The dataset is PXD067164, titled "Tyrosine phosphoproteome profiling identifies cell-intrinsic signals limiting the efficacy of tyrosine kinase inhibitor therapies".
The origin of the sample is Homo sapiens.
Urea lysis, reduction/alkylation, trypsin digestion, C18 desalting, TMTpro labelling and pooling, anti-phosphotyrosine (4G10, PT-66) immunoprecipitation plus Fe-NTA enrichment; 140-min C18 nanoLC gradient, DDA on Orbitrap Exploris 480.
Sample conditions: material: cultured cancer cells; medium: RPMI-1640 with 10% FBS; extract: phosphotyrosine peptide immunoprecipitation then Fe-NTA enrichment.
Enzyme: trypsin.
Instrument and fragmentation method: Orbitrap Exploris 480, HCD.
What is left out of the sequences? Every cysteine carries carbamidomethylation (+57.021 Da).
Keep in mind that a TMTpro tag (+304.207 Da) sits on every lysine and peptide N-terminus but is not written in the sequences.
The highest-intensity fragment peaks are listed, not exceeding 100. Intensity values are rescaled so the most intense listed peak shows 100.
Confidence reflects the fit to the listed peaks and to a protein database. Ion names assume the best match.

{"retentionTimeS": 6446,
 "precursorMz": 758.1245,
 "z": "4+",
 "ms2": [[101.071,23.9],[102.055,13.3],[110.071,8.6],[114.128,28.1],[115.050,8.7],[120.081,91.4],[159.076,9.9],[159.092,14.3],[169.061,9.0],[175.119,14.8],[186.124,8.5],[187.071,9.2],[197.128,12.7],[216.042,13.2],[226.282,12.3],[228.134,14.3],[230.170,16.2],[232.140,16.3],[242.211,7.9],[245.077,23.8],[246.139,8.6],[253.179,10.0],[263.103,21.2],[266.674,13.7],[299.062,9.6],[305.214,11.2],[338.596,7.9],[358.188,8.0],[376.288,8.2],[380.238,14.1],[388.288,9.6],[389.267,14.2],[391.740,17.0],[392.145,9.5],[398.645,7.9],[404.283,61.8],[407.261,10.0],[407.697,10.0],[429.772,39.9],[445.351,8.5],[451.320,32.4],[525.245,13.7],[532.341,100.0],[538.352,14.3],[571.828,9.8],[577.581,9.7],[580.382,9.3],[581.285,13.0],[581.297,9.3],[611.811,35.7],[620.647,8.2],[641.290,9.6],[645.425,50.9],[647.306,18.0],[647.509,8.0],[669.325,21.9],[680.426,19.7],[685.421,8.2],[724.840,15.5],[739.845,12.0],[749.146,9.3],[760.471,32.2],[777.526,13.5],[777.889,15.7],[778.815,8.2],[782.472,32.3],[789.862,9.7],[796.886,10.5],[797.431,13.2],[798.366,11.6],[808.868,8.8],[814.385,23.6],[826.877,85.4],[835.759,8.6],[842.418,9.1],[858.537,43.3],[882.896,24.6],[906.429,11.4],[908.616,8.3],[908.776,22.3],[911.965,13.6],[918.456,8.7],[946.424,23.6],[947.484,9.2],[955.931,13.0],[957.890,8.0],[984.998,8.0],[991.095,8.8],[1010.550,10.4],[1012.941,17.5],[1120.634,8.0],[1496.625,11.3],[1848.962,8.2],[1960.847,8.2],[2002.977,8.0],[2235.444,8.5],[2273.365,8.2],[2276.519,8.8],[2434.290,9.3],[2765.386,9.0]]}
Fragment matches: 175.119: y1 +R, 232.140: y2 +G, 777.526: y4 +LK, 389.267: y4++, 611.811: y7++ +SY(ph)D, 669.325: y8++ +D, 798.366: y10++ +EE, 826.877: y11++ +G, 1012.941: y14++ +DEQ, 404.283: b1 +V, 532.341: b2 +Q, 645.425: b3 +L, 858.537: b5 +NV, 1120.634: b7 +FD, 724.840: y9-H2O++, 946.424: y13-H2O++, 376.288: a1, 392.145: int. FDE, 101.071: Q immonium, 102.055: E immonium, 120.081: F immonium, 216.042: Y(ph) immonium, 305.214: tag ion
Best match: VQLNVFDEQGEEDSY(ph)DLKGR
Estimated confidence: 95%
PTMs: phosphorylation on Y15 | Mass error: +0.4 ppm | Explained intensity: 42% | Backbone bonds with an ion: 13 of 19 | Protein: Protein diaphanous homolog 1 (DIAPH1, O60610) | Position in protein: 360-379 | Taxon: Homo sapiens | Order taken from the database: N4-V5, E8-Q9, S14-D16, L17-K18